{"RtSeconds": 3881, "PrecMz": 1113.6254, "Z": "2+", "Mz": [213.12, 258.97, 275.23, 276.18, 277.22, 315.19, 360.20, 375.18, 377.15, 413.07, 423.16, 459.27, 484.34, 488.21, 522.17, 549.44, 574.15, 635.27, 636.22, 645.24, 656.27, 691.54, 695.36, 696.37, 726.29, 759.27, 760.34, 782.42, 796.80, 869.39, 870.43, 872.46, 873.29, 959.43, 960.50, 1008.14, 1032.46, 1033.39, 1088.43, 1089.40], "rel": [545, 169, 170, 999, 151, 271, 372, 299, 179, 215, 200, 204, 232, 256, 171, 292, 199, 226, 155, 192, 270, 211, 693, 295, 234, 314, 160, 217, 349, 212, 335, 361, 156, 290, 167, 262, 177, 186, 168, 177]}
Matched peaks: 275.23: y2, 695.36: y6, 782.42: y7, 869.39: y8, 1032.46: y9, 691.54: y11++, 796.80: y13++, 870.43: y14++, 213.12: b2, 360.20: b3, 488.21: b4, 635.27: b5, 484.34: y4-NH3, 696.37: y6 13C
Putative peptide: IVFQFPLYWYSSPPLLKK
Probability correct: 0.99
Mods: none
Calculated mass: 2225.2289 Da
Mass error: +3.3 ppm
Intensity explained: 40%
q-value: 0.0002
Neutral mass: 2225.236 Da
Residues whose order the peaks leave open: I1-V2, P6-L7, Y8-W9, P13-L16

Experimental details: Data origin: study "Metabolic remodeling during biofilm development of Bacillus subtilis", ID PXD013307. The material is from Bacillus subtilis subsp. subtilis NCIB 3610 = ATCC 6051 = DSM 10. Recorded for this sample: strain: NCIB 3610; material: pellicle biofilm cells; time: 32 h. The proteins underwent trypsin digestion. Method used for fragmentation: HCD. Low-resolution MS/MS; allow 0.5 m/z on fragment masses.